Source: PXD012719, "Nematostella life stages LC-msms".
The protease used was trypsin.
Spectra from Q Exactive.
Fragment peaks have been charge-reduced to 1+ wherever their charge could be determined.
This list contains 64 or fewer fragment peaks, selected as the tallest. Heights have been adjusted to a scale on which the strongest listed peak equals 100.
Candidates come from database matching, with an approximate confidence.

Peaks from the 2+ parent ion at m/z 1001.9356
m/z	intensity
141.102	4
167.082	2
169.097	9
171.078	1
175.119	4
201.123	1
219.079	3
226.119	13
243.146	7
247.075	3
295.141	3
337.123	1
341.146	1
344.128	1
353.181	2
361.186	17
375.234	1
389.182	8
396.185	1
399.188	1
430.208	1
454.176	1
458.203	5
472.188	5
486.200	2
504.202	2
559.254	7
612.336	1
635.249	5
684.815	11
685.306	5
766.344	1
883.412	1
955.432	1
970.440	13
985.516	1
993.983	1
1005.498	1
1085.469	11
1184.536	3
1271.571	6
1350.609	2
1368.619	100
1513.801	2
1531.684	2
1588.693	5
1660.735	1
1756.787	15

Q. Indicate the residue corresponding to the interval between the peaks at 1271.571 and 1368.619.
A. Gap of 97.048 observed, consistent with residue mass 97.053 for proline (P).

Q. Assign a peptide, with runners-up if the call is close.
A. DMPAGYPSVDSSNC(+57.02)FTVR
Certainty: very high

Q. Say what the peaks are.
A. int. PA-CO at 141.10, int. PA at 169.10, y1 at 175.12, int. TV at 201.12, a2 at 219.08, int. PAG at 226.12, b2 at 247.08, b3 at 344.13, y3 at 375.23, int. PAGY at 389.18, int. PSVD at 399.19, b5-H2O at 454.18, b5 at 472.19, b6 at 635.25, y12++ at 684.82, y13++ at 766.34, y7 at 883.41, y8 at 970.44, y9 at 1085.47, y10 at 1184.54, y11 at 1271.57, y12-H2O at 1350.61, y12 at 1368.62, y13 at 1531.68, y14 at 1588.69, y16 at 1756.79

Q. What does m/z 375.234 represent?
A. Peak at m/z 375.234, assigned y3: the last 3 residues (TVR), charge 1+.